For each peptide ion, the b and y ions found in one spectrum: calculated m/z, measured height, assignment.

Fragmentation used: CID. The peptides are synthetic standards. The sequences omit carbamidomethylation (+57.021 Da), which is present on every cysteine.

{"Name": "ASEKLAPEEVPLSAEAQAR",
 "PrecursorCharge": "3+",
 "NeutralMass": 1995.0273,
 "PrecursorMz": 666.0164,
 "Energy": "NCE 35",
 "ms2": [[246.156, 3, "y2"], [374.215, 8, "y3"], [445.252, 8, "y4"], [471.754, 100, "y9++"], [478.240, 12, "b9++"], [521.288, 5, "y10++"], [527.774, 24, "b10++"], [529.298, 4, "b5"], [574.294, 13, "y5"], [576.301, 5, "b11++"], [600.335, 11, "b6"], [632.843, 13, "b12++"], [645.331, 12, "y6"], [676.359, 4, "b13++"], [697.388, 2, "b7"], [698.857, 7, "y13++"], [711.877, 8, "b14++"], [732.363, 13, "y7"], [776.399, 5, "b15++"], [811.917, 5, "b16++"], [826.430, 3, "b8"], [845.448, 3, "y8"], [875.947, 12, "b17++"], [911.465, 6, "b18++"], [942.500, 39, "y9"], [955.473, 13, "b9"], [1041.569, 2, "y10"], [1054.542, 39, "b10"]]}

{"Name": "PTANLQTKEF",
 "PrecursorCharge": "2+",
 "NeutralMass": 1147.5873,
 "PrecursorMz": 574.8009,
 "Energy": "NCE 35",
 "ms2": [[166.086, 7, "y1"], [199.108, 7, "b2"], [270.145, 5, "b3"], [295.129, 5, "y2"], [384.188, 10, "b4"], [423.224, 14, "y3"], [427.740, 18, "b8++"], [440.232, 2, "y7++"], [475.751, 7, "y8++"], [492.261, 100, "b9++"], [497.272, 16, "b5"], [524.271, 21, "y4"], [526.275, 3, "y9++"], [625.330, 16, "b6"], [652.330, 16, "y5"], [726.378, 8, "b7"], [765.414, 8, "y6"], [854.473, 34, "b8"], [879.457, 12, "y7"], [950.494, 27, "y8"], [983.516, 11, "b9"], [1051.542, 8, "y9"]]}

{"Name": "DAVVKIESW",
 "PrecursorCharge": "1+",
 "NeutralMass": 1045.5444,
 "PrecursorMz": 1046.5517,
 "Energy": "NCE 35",
 "ms2": [[385.208, 25, "b4"], [513.303, 11, "b5"], [534.256, 2, "y4"], [626.387, 100, "b6"], [662.351, 40, "y5"], [755.430, 82, "b7"], [761.419, 30, "y6"], [842.462, 69, "b8"], [860.488, 10, "y7"], [931.525, 27, "y8"]]}

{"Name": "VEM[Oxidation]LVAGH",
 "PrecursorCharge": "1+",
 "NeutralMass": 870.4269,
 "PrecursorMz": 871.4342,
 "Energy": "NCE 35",
 "ms2": [[284.135, 53, "y3"], [376.154, 27, "b3"], [383.204, 35, "y4"], [489.238, 49, "b4"], [496.288, 27, "y5"], [588.306, 74, "b5"], [643.323, 67, "y6"], [659.343, 61, "b6"], [716.365, 100, "b7"], [772.366, 7, "y7"]]}

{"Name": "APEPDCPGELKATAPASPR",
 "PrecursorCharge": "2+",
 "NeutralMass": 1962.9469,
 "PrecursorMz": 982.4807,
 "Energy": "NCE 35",
 "ms2": [[510.219, 6, "b5"], [527.294, 20, "y5"], [598.331, 8, "y6"], [599.333, 4, "y12++"], [647.859, 4, "y13++"], [670.250, 4, "b6"], [699.378, 11, "y7"], [719.338, 8, "b14++"], [727.875, 37, "y14++"], [770.416, 19, "y8"], [785.388, 2, "y15++"], [833.914, 100, "y16++"], [898.510, 24, "y9"], [946.962, 9, "y18++"], [953.367, 5, "b9"], [1011.595, 13, "y10"], [1066.451, 3, "b10"], [1140.637, 5, "y11"], [1194.546, 5, "b11"], [1197.659, 3, "y12"], [1265.583, 3, "b12"], [1294.711, 26, "y13"], [1366.631, 4, "b13"], [1437.668, 12, "b14"], [1454.742, 13, "y14"], [1605.758, 1, "b16"], [1666.822, 5, "y16"], [1692.790, 2, "b17"], [1795.864, 1, "y17"]]}

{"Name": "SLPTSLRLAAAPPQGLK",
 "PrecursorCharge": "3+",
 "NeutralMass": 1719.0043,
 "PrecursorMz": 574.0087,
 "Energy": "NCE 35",
 "ms2": [[201.123, 6, "b2"], [320.195, 3, "y6++"], [470.285, 8, "b9++"], [505.803, 6, "b10++"], [541.322, 25, "b11++"], [639.382, 19, "y6"], [661.401, 3, "y13++"], [710.420, 6, "y7"], [711.925, 3, "y14++"], [760.451, 100, "y15++"], [781.457, 8, "y8"]]}

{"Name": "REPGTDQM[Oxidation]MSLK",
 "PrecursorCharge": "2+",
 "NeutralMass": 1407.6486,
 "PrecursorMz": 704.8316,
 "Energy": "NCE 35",
 "ms2": [[260.197, 6, "y2"], [286.151, 28, "b2"], [347.229, 11, "y3"], [466.201, 6, "b8++"], [478.269, 6, "y4"], [575.237, 11, "b10++"], [631.779, 6, "b11++"], [656.300, 100, "b6"], [753.363, 44, "y6"], [784.358, 11, "b7"], [931.394, 11, "b8"], [1062.434, 11, "b9"], [1123.512, 22, "y10"], [1149.466, 11, "b10"], [1262.550, 28, "b11"]]}

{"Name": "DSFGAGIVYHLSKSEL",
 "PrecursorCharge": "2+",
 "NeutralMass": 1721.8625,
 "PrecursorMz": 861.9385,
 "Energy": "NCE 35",
 "ms2": [[348.177, 2, "y3"], [407.156, 1, "b4"], [476.271, 7, "y4"], [478.193, 4, "b5"], [488.759, 3, "y8++"], [535.215, 6, "b6"], [563.304, 15, "y5"], [580.790, 2, "b11++"], [594.835, 5, "y10++"], [623.346, 4, "y11++"], [624.306, 3, "b12++"], [648.299, 10, "b7"], [658.864, 5, "y12++"], [676.388, 10, "y6"], [687.375, 8, "y13++"], [688.354, 9, "b13++"], [731.870, 34, "b14++"], [747.367, 18, "b8"], [760.909, 19, "y14++"], [796.391, 100, "b15++"], [804.425, 75, "y15++"], [813.446, 22, "y7"], [910.430, 5, "b9"], [976.510, 26, "y8"], [1047.489, 14, "b10"], [1075.578, 24, "y9"], [1160.573, 13, "b11"], [1188.662, 4, "y10"], [1245.684, 16, "y11"], [1247.605, 14, "b12"], [1316.721, 2, "y12"], [1373.742, 5, "y13"], [1375.700, 10, "b13"], [1462.733, 2, "b14"]]}

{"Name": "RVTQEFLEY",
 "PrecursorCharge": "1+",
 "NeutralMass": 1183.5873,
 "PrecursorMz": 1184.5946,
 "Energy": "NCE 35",
 "ms2": [[357.224, 2, "b3"], [424.208, 3, "y3"], [485.283, 4, "b4"], [614.326, 30, "b5"], [700.319, 2, "y5"], [761.394, 9, "b6"], [874.478, 18, "b7"], [1003.521, 100, "b8"]]}

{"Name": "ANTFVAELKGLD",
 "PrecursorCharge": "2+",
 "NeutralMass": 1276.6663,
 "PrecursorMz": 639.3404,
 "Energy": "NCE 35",
 "ms2": [[247.129, 2, "y2"], [287.135, 4, "b3"], [304.150, 5, "y3"], [432.245, 26, "y4"], [434.203, 7, "b4"], [487.769, 4, "b9++"], [496.277, 1, "y9++"], [516.280, 20, "b10++"], [533.272, 24, "b5"], [545.329, 25, "y5"], [546.800, 10, "y10++"], [572.822, 100, "b11++"], [603.822, 3, "y11++"], [604.309, 10, "b6"], [674.372, 23, "y6"], [733.352, 8, "b7"], [745.409, 76, "y7"], [844.477, 51, "y8"], [846.436, 16, "b8"], [974.531, 14, "b9"], [991.546, 15, "y9"], [1031.552, 19, "b10"], [1092.594, 10, "y10"], [1144.636, 10, "b11"]]}